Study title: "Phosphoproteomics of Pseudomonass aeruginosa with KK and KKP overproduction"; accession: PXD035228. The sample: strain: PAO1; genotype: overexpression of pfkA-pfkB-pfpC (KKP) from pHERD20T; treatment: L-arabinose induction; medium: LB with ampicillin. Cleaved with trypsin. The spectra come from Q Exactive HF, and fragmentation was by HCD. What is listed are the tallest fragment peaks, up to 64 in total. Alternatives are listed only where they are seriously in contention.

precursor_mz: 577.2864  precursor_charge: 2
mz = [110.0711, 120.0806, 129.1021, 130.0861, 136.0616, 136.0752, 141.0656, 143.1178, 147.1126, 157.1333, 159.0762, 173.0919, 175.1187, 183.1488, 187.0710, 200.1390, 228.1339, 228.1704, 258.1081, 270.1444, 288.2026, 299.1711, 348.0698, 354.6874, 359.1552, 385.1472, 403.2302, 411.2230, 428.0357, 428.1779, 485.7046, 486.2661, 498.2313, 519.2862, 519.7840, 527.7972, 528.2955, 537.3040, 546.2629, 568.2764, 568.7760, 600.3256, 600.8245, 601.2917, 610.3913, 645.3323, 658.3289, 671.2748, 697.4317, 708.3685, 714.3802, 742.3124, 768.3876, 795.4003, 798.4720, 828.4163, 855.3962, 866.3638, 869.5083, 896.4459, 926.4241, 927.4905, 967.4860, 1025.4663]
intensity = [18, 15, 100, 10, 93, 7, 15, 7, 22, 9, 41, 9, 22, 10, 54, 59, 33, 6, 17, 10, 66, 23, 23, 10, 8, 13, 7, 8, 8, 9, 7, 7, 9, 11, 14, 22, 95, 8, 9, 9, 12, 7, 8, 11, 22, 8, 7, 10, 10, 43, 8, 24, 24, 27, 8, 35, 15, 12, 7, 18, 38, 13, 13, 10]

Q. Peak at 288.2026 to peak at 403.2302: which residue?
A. The spacing comes out at 115.0276. That corresponds to aspartate (D), residue mass 115.0269.

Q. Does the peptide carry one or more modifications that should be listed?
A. Yes, the peptide is modified: phosphorylation on T6.

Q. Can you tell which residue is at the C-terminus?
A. It is arginine (R).

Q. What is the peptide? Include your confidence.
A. KVNIDT[Phospho]DLR
Match probability: 99%

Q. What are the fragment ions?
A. 175.1187: y1 | 288.2026: y2 | 403.2302: y3 | 1025.4663: y8 | 228.1704: b2 | 866.3638: b7 | 486.2661: y4-H3PO4 | 601.2917: y5-H3PO4 | 714.3802: y6-H3PO4 | 828.4163: y7-H3PO4 | 927.4905: y8-H3PO4 | 768.3876: b7-H3PO4 | 528.2955: precursor-H3PO4^2 | 568.2764: precursor-H2O^2 | 568.7760: precursor-NH3^2

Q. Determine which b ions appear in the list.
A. b2 and b7.

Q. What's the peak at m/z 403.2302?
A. The ion at m/z 403.2302 is y3, corresponding to the last 3 residues (DLR), charge 1+.

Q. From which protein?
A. Fructose-bisphosphate aldolase (fba, Q9I5Y1), residues 273 to 281.